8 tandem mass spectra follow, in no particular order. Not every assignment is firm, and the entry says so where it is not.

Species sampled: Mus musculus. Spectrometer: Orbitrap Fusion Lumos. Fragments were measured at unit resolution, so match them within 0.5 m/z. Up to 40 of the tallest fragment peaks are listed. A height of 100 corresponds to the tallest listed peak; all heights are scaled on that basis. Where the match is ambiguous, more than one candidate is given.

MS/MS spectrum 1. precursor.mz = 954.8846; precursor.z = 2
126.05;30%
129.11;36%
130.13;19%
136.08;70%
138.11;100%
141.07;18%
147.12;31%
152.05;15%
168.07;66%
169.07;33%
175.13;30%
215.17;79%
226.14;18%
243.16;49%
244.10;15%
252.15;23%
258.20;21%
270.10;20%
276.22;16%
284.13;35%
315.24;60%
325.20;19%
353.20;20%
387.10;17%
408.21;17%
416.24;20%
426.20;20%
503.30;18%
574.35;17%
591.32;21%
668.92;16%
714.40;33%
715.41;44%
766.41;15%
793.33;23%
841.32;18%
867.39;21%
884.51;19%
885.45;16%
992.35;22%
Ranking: no reliable match

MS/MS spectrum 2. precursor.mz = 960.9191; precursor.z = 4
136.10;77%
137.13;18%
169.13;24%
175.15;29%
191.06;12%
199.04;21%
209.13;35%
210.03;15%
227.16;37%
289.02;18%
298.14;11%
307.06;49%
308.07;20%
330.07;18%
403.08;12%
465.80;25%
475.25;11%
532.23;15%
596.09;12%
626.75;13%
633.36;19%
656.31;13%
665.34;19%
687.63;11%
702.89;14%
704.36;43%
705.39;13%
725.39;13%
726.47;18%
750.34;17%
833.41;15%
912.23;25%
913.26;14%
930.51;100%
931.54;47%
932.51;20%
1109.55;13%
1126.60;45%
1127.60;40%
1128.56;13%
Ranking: not identified

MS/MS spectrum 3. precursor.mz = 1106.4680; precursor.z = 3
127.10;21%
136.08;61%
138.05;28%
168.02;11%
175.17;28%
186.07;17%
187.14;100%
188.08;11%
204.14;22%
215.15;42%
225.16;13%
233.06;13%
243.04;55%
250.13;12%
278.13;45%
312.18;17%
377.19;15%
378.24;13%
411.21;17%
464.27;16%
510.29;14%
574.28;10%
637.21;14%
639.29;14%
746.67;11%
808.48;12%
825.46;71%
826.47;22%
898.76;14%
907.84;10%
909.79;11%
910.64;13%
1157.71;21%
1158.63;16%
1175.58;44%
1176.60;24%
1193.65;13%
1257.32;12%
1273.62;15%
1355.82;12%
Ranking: no peptide assigned

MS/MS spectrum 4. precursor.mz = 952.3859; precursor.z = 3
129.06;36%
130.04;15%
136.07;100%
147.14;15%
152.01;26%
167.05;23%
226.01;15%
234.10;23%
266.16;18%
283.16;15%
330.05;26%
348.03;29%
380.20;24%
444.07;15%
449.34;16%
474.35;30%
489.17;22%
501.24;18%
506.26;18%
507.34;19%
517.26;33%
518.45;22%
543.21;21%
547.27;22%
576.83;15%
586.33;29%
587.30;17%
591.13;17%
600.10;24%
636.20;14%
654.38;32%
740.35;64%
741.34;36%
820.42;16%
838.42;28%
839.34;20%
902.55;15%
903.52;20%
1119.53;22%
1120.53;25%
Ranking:
  GAHAHSGPTSAGSSS(+79.97)VPS(+79.97)PGQPGS(+79.97)PSVSK (prob. 0.15)
  GAHAHSGPTS(+79.97)AGSSSVPS(+79.97)PGQPGS(+79.97)PSVSK (prob. 0.10)
  GAHAHSGPTSAGSS(+79.97)SVPS(+79.97)PGQPGS(+79.97)PSVSK (prob. 0.10)
  GAHAHS(+79.97)GPTSAGSSSVPS(+79.97)PGQPGS(+79.97)PSVSK (prob. 0.10)
The peaks do not settle the modification site.
What each peak is (top candidate):
147.14  y1
234.10  y2
167.05  y3^2
517.26  y5
741.34  y7
838.42  y8
1120.53  y11
1119.53  y22^2
129.06  b2
266.16  b3
474.35  b5
903.52  b10
586.33  y6-H3PO4
740.35  y8-H3PO4
543.21  b6-H2O
820.42  y8-H2O or y16-H3PO4^2

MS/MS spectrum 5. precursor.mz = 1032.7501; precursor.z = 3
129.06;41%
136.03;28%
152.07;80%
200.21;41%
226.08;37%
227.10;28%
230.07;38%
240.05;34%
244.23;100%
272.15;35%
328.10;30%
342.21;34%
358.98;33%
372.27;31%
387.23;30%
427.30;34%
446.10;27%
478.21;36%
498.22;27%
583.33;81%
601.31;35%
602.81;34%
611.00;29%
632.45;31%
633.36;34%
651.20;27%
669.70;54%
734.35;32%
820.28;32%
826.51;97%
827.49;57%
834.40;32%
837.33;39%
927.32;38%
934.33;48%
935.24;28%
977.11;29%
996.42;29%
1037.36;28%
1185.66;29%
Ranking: not identified

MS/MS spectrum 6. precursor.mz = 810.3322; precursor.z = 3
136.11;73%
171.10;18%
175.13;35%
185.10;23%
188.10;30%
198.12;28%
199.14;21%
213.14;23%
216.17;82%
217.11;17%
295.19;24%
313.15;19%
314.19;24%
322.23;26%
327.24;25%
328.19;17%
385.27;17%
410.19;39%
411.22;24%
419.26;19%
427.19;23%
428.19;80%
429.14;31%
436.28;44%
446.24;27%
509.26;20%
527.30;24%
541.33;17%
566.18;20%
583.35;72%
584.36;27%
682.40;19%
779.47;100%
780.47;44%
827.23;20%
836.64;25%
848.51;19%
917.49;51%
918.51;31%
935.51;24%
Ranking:
  NTETVPS(+79.97)QNNSGSSS(+79.97)PVFNFR (prob. 0.55)
  NTETVPSQNNS(+79.97)GSSS(+79.97)PVFNFR (prob. 0.15)
  NTETVPSQNNSGS(+79.97)SS(+79.97)PVFNFR (prob. 0.10)
The peaks do not settle the modification site.
What each peak is (top candidate):
175.13  y1
322.23  y2
436.28  y3
583.35  y4
682.40  y5
779.47  y6
216.17  b2
446.24  b4
419.26  y3-NH3
848.51  y7-H3PO4
935.51  y8-H3PO4
198.12  b2-H2O
327.24  b3-H2O
428.19  b4-H2O
527.30  b5-H2O
188.10  a2
429.14  b4-H2O isotope
584.36  y4 isotope
780.47  y6 isotope

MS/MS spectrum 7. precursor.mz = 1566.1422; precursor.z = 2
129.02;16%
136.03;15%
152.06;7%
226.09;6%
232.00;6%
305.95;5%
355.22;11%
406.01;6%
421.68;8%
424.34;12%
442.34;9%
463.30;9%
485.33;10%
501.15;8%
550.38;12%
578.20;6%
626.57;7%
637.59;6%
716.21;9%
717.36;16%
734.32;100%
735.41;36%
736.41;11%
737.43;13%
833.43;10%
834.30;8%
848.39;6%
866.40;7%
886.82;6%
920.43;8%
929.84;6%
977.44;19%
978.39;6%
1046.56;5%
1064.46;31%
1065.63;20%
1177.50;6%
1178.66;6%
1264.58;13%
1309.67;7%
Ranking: unknown

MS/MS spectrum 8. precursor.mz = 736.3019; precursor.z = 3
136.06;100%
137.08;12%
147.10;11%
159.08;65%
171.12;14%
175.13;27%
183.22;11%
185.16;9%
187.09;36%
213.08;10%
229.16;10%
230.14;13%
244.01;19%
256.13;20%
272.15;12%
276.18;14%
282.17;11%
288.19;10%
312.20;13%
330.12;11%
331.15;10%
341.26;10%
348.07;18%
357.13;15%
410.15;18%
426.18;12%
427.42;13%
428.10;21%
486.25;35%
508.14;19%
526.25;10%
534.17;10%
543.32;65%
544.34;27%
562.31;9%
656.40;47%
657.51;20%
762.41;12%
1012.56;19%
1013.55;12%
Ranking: unknown